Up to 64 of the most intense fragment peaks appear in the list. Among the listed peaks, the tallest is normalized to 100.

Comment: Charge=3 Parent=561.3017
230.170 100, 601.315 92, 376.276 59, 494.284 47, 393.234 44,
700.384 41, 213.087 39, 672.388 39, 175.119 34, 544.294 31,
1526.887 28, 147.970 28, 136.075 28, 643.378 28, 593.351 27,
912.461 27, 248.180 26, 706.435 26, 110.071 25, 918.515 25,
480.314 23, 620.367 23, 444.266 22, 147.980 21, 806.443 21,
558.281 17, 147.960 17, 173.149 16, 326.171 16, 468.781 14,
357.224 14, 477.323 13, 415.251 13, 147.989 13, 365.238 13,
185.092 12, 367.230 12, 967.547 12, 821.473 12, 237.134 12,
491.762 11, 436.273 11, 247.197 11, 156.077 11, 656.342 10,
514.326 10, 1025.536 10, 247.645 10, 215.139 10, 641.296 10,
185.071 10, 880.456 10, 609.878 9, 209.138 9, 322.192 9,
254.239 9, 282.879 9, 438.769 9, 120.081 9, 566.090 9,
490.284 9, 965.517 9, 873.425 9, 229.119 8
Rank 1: [TMT6plex]-QGEGVPDLVHVM[Oxidation]R
Estimated probability: 0.99
PTMs: a TMT 6/10/11-plex tag on the N-terminus and oxidation on M12; Formula: C69[13C]4H121N20[15N]O22S; Precursor error: +0.7 ppm; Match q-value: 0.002; Neutral mass: 1680.883 Da; Order taken from the database: Q1-G2, P6-D7, H10-M12
Marked peaks: 175.119: y1; 558.281: y4; 491.762: y8 2+; 415.251: b2; 544.294: b3; 601.315: b4; 700.384: b5; 912.461: b7; 1025.536: b8; 357.224: y3-CH4SO; 494.284: y4-CH4SO; 593.351: y5-CH4SO; 706.435: y6-CH4SO; 918.515: y8-CH4SO; 672.388: a5; 326.171: int. PDL; 110.071: H immonium; 230.170: tag ion

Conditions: The sample was sourced from Canis lupus familiaris. Sample details: strain: MDCK-II. Proteins were proteolysed with trypsin. The measurements were made on Orbitrap Fusion Lumos.